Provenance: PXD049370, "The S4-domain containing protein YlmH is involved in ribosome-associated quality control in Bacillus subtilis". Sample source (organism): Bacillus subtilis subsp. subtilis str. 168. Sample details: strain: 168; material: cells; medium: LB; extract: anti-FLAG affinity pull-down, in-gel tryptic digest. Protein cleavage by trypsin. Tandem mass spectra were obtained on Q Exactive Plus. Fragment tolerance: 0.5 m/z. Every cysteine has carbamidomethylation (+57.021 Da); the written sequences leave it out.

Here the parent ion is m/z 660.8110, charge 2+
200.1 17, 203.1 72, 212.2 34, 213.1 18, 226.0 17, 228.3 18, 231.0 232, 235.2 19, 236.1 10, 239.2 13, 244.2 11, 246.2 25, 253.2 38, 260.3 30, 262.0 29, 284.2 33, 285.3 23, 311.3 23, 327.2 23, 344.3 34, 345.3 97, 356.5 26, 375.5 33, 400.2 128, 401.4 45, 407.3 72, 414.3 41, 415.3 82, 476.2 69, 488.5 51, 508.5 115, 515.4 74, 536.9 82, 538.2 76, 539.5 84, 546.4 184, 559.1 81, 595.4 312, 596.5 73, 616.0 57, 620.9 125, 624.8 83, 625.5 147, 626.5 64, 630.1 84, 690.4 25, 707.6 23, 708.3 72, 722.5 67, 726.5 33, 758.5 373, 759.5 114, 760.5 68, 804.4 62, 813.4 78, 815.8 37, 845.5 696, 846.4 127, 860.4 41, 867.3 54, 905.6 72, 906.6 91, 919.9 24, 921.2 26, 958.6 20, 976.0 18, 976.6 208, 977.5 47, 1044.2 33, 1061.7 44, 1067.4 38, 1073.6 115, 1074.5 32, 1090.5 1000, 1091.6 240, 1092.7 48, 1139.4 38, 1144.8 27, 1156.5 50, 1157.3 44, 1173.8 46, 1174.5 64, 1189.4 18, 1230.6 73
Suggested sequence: TENMSYSTFIK
Match confidence: near certain
Matched intensity: 61%
Bonds covered: 9 of 10
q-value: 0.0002
Protein's organism: Bacillus subtilis
Measured neutral mass: 1319.607 Da
Order not fixed by the main ion series: T1-E2
Interpreted peaks: a2 at 203.1; b2 at 231.0; y2 at 260.3; b3-H2O at 327.2; b3 at 345.3; y3 at 407.3; b4 at 476.2; y4 at 508.5; y9-H2O(2+) at 536.9; y5 at 595.4; y5 isotope at 596.5; b6-H2O at 708.3; b6 at 726.5; y6 at 758.5; y6 isotope at 759.5; b7 at 813.4; y7 at 845.5; y7 isotope at 846.4; y8 at 976.6; y8 isotope at 977.5; y9-NH3 at 1073.6; y9-NH3 isotope at 1074.5; y9 at 1090.5; y9 isotope at 1091.6; b10-H2O at 1156.5; b10 at 1174.5